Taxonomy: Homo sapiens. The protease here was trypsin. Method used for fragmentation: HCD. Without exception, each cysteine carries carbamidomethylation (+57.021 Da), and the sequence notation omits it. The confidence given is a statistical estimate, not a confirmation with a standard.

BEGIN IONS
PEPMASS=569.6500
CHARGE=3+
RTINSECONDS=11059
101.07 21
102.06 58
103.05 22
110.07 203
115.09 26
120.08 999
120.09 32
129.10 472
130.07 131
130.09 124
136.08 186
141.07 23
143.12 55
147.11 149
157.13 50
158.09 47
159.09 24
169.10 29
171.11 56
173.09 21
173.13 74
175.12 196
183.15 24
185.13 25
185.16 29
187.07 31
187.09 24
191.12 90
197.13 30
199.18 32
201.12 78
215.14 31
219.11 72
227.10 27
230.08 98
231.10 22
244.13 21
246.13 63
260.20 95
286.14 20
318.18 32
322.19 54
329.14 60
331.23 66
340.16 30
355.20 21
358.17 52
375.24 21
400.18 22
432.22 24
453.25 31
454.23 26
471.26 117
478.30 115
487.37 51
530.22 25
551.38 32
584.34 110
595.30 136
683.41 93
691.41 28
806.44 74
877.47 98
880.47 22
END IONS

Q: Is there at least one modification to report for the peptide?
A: No, there is none to report.

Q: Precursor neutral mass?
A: 1705.928 Da. Working: subtract the proton mass 1.00728 from the m/z, then multiply by 3.

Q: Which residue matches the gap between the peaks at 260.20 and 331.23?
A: The two peaks differ by 71.03; this matches alanine (A), residue mass 71.04.

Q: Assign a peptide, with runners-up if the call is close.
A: NDKIIVFADNVFALK, 90%

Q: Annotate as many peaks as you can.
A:
m/z 147.11: y1
m/z 260.20: y2
m/z 331.23: y3
m/z 478.30: y4
m/z 691.41: y6
m/z 806.44: y7
m/z 877.47: y8
m/z 230.08: b2
m/z 358.17: b3
m/z 471.26: b4
m/z 584.34: b5
m/z 683.41: b6
m/z 129.10: y1-H2O
m/z 130.09: y1-NH3
m/z 340.16: b3-H2O
m/z 453.25: b4-H2O
m/z 454.23: b4-NH3
m/z 157.13: int. AL-CO
m/z 185.13: int. AL
m/z 187.07: int. AD
m/z 191.12: int. FA-CO
m/z 219.11: int. FA
m/z 244.13: int. DK
m/z 318.18: int. VFA
m/z 329.14: int. DNV
m/z 400.18: int. ADNV
m/z 432.22: int. NVFA
m/z 120.08: imm. F

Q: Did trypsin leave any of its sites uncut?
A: The chain stayed uncut after K3, which makes 1.